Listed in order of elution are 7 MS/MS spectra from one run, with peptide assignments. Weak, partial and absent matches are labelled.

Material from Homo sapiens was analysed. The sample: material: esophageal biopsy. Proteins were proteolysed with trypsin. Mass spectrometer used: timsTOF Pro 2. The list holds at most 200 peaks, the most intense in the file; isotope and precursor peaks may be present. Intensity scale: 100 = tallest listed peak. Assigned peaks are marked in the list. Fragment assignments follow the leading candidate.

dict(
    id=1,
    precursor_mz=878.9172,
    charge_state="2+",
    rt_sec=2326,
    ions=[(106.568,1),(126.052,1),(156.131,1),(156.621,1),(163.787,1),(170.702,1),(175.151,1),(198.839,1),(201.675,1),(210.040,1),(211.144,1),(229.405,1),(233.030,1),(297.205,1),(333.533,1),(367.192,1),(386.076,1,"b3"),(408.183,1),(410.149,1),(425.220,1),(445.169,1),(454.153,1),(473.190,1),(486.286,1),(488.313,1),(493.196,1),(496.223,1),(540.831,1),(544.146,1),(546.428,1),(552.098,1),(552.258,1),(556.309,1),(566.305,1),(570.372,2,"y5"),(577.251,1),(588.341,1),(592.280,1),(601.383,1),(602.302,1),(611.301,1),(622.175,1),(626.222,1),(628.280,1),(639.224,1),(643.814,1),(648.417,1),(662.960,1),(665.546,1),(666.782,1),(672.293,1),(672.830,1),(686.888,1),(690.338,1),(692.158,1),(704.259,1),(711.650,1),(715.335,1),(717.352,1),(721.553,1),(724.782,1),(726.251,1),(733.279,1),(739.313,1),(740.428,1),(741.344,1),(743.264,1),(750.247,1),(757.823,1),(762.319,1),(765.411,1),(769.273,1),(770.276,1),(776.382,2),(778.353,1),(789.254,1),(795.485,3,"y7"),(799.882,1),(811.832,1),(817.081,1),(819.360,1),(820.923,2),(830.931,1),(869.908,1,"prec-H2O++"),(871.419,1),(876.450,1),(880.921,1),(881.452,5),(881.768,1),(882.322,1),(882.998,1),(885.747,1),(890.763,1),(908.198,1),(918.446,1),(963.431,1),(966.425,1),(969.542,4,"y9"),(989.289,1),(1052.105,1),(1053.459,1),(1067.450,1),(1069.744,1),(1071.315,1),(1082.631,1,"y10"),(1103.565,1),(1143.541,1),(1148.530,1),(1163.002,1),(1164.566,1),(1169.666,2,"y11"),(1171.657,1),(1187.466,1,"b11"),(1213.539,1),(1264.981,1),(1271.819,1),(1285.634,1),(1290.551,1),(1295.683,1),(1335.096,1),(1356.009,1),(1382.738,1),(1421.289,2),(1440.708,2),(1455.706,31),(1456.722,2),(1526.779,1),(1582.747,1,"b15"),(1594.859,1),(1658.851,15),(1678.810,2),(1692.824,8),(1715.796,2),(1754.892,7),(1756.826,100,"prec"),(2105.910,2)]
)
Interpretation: AM[Oxidation]S[Phospho]TTSISSPQPGKLR
Conf.: 40%
Also possible: AM[Oxidation]ST[Phospho]TSISSPQPGKLR (20%); AM[Oxidation]STT[Phospho]SISSPQPGKLR (15%)
Too few site-determining ions to place the modification firmly.

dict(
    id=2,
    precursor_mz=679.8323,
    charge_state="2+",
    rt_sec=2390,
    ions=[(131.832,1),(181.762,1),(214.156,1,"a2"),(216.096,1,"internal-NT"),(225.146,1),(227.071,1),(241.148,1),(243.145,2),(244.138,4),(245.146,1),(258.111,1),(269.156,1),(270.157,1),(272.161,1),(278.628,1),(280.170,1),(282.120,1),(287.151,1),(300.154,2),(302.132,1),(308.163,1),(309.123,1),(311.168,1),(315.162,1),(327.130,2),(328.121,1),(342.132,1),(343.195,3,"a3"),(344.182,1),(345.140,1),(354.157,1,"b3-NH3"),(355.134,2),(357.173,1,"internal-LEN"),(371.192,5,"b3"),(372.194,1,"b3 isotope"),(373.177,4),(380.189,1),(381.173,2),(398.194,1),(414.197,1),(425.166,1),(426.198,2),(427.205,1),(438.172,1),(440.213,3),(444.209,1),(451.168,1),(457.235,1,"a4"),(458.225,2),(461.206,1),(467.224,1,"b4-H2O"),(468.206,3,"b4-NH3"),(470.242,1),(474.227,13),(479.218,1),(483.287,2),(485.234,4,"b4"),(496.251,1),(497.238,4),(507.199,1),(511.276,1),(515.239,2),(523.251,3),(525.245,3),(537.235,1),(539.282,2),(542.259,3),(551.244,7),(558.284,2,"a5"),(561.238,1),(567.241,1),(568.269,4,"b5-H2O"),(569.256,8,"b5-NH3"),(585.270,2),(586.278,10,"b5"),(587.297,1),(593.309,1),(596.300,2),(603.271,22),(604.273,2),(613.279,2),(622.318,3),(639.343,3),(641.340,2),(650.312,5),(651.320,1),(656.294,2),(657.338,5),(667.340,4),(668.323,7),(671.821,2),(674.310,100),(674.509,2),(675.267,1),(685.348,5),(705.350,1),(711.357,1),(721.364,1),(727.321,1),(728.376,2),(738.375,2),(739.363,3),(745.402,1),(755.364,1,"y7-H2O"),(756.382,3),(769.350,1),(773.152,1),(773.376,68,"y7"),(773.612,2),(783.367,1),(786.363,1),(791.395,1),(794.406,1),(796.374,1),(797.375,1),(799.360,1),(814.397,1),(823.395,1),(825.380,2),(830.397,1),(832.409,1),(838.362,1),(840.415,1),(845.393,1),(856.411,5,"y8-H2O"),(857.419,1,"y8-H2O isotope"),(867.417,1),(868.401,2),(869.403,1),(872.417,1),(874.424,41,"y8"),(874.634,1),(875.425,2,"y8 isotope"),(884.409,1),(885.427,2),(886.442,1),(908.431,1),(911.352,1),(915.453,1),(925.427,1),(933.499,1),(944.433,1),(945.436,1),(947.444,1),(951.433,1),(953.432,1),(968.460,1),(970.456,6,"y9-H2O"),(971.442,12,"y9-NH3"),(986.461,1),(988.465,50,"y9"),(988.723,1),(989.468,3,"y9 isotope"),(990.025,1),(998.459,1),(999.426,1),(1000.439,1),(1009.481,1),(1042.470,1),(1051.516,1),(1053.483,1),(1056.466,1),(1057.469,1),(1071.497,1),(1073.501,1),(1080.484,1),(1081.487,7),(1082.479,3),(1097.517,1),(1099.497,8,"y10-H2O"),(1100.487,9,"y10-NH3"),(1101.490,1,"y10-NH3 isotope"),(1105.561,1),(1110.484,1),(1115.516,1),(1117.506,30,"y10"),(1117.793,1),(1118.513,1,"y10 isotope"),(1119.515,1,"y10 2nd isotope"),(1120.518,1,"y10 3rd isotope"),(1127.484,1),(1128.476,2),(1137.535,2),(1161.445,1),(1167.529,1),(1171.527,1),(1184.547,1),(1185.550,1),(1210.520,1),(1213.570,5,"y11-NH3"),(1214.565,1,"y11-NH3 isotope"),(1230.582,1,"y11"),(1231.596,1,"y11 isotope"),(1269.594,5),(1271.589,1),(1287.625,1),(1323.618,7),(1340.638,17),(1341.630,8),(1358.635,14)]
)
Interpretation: QLENTISEMS[Dehydrated]PK
Conf.: 15%
Also possible: QLENTISE[Dehydrated]MSPK (10%); QLENTIS[Dehydrated]EMSPK (5%)
Too few site-determining ions to place the modification firmly.

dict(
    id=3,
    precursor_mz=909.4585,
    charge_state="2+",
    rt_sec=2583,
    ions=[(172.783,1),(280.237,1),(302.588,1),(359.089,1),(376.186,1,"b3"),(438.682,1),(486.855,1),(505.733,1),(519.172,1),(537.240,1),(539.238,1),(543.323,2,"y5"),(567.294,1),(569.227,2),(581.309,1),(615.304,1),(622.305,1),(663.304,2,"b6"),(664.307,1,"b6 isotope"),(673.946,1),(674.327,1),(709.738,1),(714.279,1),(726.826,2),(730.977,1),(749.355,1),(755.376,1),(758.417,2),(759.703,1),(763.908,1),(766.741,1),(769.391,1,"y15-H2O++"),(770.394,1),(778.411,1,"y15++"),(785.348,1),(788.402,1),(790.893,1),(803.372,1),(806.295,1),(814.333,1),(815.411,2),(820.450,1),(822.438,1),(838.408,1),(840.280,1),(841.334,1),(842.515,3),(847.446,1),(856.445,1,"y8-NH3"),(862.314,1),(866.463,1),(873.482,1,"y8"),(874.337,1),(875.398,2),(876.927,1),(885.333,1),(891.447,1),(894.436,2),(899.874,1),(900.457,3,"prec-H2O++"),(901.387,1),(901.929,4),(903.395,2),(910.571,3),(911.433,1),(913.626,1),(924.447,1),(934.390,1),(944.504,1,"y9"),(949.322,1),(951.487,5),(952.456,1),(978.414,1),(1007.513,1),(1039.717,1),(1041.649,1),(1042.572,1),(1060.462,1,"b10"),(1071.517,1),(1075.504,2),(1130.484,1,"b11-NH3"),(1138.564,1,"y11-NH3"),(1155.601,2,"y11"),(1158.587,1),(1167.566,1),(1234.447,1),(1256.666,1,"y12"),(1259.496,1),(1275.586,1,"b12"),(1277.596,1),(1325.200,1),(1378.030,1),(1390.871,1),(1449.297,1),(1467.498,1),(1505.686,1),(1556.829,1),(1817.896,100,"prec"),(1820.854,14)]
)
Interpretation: VM[Dioxidation]LGETNPADSKPGTIR
Conf.: 40%

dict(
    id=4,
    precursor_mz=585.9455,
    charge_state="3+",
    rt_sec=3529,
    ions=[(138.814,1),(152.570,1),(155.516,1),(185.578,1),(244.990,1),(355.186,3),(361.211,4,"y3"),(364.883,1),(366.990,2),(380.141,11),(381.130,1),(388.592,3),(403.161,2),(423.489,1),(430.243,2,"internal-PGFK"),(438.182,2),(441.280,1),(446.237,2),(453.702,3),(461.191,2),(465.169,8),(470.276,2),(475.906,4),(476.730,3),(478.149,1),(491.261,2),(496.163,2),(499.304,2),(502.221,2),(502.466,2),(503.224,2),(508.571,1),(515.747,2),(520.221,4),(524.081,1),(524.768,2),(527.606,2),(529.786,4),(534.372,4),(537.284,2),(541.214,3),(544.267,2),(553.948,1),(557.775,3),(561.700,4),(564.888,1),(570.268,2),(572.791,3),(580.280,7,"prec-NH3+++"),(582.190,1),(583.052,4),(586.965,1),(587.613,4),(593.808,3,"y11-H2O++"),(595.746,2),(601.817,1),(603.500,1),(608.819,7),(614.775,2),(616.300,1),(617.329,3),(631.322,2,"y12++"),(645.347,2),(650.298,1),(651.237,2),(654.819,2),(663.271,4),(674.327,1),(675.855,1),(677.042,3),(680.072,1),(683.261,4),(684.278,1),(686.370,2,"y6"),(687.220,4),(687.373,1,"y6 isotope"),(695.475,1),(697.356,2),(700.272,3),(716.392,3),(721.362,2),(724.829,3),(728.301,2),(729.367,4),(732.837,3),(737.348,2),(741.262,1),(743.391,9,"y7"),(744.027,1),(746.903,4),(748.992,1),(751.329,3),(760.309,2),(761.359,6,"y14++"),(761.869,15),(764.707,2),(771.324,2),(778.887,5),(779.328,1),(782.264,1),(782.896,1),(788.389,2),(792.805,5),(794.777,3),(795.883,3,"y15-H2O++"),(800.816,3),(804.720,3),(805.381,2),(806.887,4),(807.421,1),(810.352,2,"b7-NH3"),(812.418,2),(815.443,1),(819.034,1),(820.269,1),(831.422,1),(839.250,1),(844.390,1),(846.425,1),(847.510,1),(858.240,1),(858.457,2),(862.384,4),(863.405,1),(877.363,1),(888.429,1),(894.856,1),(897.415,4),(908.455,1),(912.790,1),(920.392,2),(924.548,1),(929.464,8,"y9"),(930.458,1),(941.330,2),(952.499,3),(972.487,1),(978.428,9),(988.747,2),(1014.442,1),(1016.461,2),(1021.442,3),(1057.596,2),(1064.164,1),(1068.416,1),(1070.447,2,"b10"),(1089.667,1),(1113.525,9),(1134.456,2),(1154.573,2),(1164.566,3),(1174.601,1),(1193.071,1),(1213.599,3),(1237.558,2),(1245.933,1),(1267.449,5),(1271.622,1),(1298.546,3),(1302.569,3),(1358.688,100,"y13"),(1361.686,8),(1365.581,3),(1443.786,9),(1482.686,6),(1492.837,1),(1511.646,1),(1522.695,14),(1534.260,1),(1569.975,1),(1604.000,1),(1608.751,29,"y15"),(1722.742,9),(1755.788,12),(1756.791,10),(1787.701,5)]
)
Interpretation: FSM[Dioxidation]PGFKGEGPEVDVK
Conf.: 90%
Modifications: dioxidation on M3
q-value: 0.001
Order not fixed by the main ion series: G5-K7, G8-E9, P11-V13, D14-K16

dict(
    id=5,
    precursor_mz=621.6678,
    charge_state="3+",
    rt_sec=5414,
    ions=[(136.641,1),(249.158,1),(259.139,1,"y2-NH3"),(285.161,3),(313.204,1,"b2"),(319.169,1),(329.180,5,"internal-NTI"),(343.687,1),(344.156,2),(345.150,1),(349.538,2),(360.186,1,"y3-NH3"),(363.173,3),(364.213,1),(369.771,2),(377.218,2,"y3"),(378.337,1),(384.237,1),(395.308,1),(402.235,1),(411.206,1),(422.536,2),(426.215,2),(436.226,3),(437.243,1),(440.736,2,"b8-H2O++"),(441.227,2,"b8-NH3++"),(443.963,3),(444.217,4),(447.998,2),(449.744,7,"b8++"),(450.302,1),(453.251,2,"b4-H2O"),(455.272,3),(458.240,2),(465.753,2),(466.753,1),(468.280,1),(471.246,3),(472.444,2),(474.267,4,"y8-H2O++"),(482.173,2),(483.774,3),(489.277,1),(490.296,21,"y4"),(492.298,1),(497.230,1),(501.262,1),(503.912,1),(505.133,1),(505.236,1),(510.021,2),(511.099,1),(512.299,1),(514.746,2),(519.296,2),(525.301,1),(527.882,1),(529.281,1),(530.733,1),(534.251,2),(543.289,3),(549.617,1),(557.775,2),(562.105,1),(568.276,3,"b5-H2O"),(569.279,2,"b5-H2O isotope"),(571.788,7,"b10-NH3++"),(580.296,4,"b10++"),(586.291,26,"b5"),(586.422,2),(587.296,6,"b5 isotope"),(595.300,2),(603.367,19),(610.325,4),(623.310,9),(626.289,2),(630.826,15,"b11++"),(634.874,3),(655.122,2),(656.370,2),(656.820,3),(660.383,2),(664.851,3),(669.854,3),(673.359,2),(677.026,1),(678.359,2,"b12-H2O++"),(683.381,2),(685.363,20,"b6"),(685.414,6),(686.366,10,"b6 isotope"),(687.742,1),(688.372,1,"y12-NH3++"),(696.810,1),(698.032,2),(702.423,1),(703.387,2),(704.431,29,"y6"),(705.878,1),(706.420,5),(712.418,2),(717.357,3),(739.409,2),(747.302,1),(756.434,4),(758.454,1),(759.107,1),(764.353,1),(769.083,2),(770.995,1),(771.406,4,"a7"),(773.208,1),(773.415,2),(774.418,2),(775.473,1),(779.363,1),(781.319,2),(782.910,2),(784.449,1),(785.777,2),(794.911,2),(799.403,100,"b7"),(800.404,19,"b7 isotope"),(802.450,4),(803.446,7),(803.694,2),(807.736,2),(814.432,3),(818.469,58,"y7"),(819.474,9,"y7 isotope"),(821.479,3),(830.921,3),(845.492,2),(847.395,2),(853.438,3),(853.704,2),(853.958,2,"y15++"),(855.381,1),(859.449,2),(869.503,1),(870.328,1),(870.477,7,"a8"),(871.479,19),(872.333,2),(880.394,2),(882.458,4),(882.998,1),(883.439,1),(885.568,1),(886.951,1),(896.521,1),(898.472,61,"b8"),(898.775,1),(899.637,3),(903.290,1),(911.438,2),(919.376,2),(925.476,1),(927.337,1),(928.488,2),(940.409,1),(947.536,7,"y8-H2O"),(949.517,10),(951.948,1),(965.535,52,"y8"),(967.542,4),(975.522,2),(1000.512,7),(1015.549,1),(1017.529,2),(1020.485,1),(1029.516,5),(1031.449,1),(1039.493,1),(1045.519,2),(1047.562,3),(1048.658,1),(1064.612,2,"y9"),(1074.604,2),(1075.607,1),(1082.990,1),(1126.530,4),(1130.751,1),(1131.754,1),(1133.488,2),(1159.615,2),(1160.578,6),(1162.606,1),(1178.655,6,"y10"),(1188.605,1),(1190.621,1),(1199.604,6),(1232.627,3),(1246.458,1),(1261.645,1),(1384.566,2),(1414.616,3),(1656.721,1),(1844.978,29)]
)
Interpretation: RK[Formyl]GTDVNVFNTILTTR
Conf.: 45%
Also possible: [Formyl]-RKGTDVNVFNTILTTR (35%); RKGT[Formyl]DVNVFNTILTTR (10%)
Too few site-determining ions to place the modification firmly.

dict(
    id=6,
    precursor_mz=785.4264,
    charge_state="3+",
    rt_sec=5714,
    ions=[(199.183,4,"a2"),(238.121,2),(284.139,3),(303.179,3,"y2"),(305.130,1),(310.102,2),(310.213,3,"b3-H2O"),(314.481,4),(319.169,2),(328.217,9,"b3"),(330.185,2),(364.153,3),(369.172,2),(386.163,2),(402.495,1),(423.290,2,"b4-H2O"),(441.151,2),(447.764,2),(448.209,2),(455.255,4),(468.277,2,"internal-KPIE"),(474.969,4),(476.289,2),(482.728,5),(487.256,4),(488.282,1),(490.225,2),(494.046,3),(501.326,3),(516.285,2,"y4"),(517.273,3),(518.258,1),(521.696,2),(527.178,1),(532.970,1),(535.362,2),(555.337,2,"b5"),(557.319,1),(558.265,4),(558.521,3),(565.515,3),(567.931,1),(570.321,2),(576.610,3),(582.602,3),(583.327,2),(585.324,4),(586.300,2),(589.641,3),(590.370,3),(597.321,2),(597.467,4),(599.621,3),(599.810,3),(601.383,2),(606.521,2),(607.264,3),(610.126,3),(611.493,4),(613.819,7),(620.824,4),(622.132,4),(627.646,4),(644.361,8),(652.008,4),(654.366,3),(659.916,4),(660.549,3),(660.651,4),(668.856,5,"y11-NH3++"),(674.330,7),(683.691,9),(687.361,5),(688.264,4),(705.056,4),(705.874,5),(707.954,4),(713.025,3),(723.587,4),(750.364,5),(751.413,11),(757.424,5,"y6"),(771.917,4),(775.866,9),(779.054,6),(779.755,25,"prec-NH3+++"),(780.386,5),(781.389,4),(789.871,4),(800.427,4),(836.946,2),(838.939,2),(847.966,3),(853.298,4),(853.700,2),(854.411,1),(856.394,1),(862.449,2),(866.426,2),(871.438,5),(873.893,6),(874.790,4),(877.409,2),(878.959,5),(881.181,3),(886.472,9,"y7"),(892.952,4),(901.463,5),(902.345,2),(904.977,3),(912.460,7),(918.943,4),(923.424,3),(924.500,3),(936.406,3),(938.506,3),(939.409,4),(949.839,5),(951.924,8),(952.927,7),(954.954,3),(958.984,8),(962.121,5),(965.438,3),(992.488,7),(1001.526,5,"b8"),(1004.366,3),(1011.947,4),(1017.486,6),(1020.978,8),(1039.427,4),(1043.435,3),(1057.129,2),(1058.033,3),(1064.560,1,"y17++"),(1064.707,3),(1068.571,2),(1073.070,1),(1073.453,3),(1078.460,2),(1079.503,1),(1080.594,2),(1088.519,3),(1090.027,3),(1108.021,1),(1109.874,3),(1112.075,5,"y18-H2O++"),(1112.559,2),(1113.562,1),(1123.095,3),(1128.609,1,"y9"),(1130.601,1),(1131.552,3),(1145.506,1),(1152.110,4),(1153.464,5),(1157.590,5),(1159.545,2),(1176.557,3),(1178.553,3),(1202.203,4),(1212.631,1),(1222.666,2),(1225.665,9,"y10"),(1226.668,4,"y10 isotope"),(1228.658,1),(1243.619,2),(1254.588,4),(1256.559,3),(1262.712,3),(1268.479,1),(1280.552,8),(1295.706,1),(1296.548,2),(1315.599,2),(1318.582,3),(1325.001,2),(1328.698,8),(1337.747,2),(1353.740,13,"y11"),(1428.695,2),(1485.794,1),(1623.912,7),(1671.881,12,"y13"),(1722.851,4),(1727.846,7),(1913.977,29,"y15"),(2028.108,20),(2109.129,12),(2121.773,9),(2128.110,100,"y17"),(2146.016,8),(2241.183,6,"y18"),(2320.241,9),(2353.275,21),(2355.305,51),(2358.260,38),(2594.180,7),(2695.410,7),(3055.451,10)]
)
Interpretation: LITINQQW[Trp->Kynurenin]KPIEELQNVQR
Conf.: 85%
Modifications: oxidation to kynurenine on W8
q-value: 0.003
Order not fixed by the main ion series: Q7-W8, I11-E12, L14-Q15, N16-V17, Q18-R19

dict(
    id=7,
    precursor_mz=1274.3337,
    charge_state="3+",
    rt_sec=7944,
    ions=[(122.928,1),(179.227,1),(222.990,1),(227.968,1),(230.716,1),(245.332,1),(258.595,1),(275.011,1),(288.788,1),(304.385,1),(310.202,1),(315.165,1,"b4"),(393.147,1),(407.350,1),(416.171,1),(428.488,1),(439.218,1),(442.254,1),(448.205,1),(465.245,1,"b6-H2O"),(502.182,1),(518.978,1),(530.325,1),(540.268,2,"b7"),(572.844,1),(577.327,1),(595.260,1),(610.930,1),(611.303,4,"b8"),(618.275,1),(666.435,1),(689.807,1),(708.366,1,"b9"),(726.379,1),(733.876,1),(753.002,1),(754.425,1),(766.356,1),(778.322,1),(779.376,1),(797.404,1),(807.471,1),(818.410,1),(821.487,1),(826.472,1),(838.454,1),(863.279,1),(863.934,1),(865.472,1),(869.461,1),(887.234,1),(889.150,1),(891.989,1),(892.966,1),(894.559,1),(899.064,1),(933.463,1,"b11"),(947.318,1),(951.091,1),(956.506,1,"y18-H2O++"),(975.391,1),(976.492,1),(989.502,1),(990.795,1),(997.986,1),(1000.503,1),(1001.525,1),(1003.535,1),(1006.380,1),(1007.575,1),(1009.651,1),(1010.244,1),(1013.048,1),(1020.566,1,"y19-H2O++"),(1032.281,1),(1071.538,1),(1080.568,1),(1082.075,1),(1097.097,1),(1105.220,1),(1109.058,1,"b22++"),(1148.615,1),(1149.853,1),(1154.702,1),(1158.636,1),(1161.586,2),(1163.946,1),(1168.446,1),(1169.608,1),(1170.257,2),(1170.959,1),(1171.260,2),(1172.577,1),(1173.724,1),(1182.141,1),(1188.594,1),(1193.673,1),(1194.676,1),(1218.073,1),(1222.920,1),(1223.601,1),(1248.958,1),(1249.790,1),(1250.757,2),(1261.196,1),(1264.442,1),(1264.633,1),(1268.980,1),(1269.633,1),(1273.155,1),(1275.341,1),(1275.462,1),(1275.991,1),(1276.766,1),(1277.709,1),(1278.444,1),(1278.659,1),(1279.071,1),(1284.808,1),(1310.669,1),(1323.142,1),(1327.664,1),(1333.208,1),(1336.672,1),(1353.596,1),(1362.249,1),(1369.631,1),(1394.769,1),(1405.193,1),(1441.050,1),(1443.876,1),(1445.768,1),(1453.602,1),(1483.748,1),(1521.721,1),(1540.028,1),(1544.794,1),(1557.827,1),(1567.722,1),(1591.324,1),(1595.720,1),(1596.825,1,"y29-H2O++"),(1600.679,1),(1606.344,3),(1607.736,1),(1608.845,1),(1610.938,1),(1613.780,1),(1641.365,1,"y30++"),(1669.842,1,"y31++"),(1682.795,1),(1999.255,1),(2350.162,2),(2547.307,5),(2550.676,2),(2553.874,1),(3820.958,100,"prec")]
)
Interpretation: ATAAPAGAPPQPQDLEFTKLPN[Deamidated]GLVIASLENYSPVSR
Conf.: 25%
Also possible: ATAAPAGAPPQPQDLEFTKLPNGLVIASLENYSPVSR as its M+1 isotope (20%); ATAAPAGAPPQPQDLEFTKLPNGLVIASLEN[Deamidated]YSPVSR (5%)